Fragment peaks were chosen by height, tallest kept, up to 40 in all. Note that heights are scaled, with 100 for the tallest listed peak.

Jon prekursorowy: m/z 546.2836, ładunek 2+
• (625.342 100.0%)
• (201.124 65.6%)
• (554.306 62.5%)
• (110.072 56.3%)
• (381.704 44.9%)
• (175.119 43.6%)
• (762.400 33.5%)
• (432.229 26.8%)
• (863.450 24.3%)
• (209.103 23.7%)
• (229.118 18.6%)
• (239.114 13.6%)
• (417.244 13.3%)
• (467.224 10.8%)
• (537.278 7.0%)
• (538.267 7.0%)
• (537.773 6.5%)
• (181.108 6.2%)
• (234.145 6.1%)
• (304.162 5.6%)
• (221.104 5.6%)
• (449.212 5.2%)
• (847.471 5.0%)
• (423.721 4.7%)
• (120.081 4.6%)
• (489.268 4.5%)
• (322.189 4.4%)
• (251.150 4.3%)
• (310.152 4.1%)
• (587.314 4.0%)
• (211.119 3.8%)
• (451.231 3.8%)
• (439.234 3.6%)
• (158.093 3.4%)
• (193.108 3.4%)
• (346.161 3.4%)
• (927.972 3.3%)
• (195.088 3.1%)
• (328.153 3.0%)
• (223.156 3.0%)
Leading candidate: N[Deamidated]LTHAHLER (confident, 99%)
Mass error: +0.6 ppm; Matched intensity: 93%; Protein match: Nyctalopin (NYX, Q9GZU5)
Labelled peaks:
• (625.342 100.0%) [y5]
• (201.124 65.6%) [a2]
• (554.306 62.5%) [y4]
• (110.072 56.3%) [imm(H)]
• (381.704 44.9%) [y6²⁺]
• (175.119 43.6%) [y1]
• (762.400 33.5%) [y6]
• (432.229 26.8%) [y7²⁺]
• (863.450 24.3%) [y7]
• (209.103 23.7%) [int. HA]
• (229.118 18.6%) [b2]
• (239.114 13.6%) [int. TH]
• (417.244 13.3%) [y3]
• (467.224 10.8%) [b4]
• (537.278 7.0%) [prec-H2O²⁺]
• (538.267 7.0%) [b5]
• (537.773 6.5%) [prec-NH3²⁺]
• (181.108 6.2%) [int. HA-CO]
• (234.145 6.1%) [unassigned]
• (304.162 5.6%) [y2]
• (221.104 5.6%) [int. TH-H2O]
• (449.212 5.2%) [b4-H2O]
• (847.471 5.0%) [unassigned]
• (423.721 4.7%) [unassigned]
• (120.081 4.6%) [unassigned]
• (489.268 4.5%) [unassigned]
• (322.189 4.4%) [int. AHL]
• (251.150 4.3%) [int. HL]
• (310.152 4.1%) [int. THA]
• (587.314 4.0%) [unassigned]
• (211.119 3.8%) [int. TH-CO]
• (451.231 3.8%) [int. AHLE]
• (439.234 3.6%) [unassigned]
• (158.093 3.4%) [y1-NH3]
• (193.108 3.4%) [unassigned]
• (346.161 3.4%) [int. HAH]
• (927.972 3.3%) [unassigned]
• (195.088 3.1%) [unassigned]
• (328.153 3.0%) [unassigned]
• (223.156 3.0%) [int. HL-CO]

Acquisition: The sample analysed here came from Homo sapiens. Fragmentation type: HCD.